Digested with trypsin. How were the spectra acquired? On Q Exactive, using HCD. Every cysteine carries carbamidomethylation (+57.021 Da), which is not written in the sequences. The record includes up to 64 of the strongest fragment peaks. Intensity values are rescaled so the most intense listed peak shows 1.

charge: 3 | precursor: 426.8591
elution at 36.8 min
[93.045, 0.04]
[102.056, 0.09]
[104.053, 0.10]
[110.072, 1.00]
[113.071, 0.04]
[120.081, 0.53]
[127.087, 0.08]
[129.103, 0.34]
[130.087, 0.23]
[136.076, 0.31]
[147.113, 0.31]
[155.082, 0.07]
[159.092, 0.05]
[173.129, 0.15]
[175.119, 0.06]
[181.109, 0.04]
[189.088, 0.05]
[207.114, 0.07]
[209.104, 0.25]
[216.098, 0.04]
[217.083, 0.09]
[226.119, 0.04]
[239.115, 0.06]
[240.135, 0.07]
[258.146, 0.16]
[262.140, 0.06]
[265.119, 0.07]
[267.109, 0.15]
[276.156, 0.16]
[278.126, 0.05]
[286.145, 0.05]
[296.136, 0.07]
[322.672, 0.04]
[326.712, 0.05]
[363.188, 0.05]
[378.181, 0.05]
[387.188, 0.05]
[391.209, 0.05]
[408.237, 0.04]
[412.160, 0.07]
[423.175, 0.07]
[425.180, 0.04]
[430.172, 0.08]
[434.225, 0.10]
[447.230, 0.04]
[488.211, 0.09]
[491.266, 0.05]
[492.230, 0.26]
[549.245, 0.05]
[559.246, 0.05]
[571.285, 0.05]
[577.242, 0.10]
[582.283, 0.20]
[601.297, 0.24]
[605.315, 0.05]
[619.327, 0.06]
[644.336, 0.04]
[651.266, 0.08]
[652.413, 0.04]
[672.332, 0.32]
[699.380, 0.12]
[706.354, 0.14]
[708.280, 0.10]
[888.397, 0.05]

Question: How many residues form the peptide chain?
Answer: 10 amino acid residues.

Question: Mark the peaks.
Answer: 147.113 is y1 +K, 262.140 is y2 +D, 363.188 is y3 +T, 434.225 is y4 +A, 571.285 is y5 +H, 286.145 is y5^2, 267.109 is b2 +HE, 430.172 is b3 +Y, 577.242 is b4 +F, 708.280 is b5 +M, 423.175 is b6^2 +H, 129.103 is y1-H2O, 130.087 is y1-NH3, 209.104 is y4-NH3^2, 412.160 is b3-H2O, 239.115 is a2, 549.245 is a4, 189.088 is int. TD-CO, 217.083 is int. TD, 425.180 is int. HATD, 102.056 is imm(E), 104.053 is imm(M), 110.072 is imm(H), 120.081 is imm(F), 136.076 is imm(Y)

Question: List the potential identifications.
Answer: HEYFMHATDK (99%)
Likely interfering peptide: FSQICAK (2+, m/z 427.22): 378.181 is y3, 491.266 is y4, 619.327 is y5, 706.354 is y6